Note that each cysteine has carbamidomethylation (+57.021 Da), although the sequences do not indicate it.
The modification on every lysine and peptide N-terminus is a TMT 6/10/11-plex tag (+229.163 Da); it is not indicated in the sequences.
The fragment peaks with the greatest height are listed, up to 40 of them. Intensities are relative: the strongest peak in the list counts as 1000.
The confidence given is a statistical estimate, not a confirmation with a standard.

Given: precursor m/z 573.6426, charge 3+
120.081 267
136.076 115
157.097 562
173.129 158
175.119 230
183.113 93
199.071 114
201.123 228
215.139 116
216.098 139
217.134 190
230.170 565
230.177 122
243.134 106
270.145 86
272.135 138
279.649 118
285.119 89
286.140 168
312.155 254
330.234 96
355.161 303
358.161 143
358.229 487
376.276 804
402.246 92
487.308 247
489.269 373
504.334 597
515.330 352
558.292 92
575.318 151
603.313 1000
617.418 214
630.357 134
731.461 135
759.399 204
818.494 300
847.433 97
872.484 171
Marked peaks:
175.119: y1
402.246: y3
515.330: y4
630.357: y5
759.399: y6
872.484: y7
358.229: b1
489.269: b2
603.313: b3
847.433: b5
272.135: y2-17
330.234: a1
575.318: a3
358.161: int. IED
120.081: immonium F
230.170: tag ion
Rank 1: QMNPFIEDILNR, probability 99%
PTMs: only the fixed ones
Elemental formula: C73[13C]4H124N19[15N]O22S
Monoisotopic mass: 1717.9024 Da
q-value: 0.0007
From protein: Exportin-T (XPOT, O43592)
Location: 558-569
Observed mass: 1717.906 Da
Residues whose order the peaks leave open: P4-F5, L10-N11

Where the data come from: Source organism: Homo sapiens. Recorded for this sample: run type: fraction series; material: cells; fraction: 5. The digesting enzyme was trypsin. The instrument was Q Exactive HF, and the fragmentation method was HCD.